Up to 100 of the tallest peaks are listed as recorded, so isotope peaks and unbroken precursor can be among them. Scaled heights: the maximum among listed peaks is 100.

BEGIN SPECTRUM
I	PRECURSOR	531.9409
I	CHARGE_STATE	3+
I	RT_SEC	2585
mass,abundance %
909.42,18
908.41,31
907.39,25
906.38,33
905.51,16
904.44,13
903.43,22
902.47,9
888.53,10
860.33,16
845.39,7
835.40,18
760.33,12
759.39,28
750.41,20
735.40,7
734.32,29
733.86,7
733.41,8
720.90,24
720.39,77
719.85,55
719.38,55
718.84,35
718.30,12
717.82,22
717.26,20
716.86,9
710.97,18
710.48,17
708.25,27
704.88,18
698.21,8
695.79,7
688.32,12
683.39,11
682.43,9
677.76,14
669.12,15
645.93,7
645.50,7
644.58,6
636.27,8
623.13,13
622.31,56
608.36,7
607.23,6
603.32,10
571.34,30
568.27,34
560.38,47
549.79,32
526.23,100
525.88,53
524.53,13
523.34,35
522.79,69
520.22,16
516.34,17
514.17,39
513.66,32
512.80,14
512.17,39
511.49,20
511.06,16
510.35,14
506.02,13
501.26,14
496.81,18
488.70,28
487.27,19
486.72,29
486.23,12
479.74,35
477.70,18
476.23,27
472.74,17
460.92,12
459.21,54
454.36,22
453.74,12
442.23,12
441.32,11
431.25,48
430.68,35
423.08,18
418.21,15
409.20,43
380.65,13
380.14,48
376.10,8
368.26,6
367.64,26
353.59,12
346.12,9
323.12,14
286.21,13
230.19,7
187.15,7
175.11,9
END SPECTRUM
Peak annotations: 175.11 -> y1 +R | 346.12 -> y3 +NG | 459.21 -> y4 +L | 230.19 -> y4^2 | 622.31 -> y5 +Y | 759.39 -> y6 +H | 380.14 -> y6^2 | 860.33 -> y7 +T | 430.68 -> y7^2 | 512.17 -> y8^2 +Y | 442.23 -> b1 +(tmtpro)-H | 571.34 -> b2 +E | 286.21 -> b2^2 | 734.32 -> b3 +Y | 835.40 -> b4 +T | 418.21 -> b4^2 | 486.72 -> b5^2 +H | 568.27 -> b6^2 +Y | 710.48 -> b9^2 +LNG | 526.23 -> precursor-H2O^3 | 623.13 -> y5+i | 735.40 -> b3+i | 760.33 -> y6+i
Call: (tmtpro)-HEYTHYLNGR
Chance of being right: 99%
Calculated monoisotopic mass: 1592.8020 Da | Error: -0.7 ppm | Bond coverage: 8 of 9 | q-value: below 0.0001

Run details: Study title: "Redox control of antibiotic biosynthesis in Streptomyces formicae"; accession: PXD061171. The sample analysed here came from Streptomyces formicae. Experimental condition: material: whole-cell biomass; medium: SFM agar; time: 5 days growth. Cleaved with trypsin. Setup: Orbitrap Eclipse, CID. The fragment scans are low resolution (about ±0.5 m/z).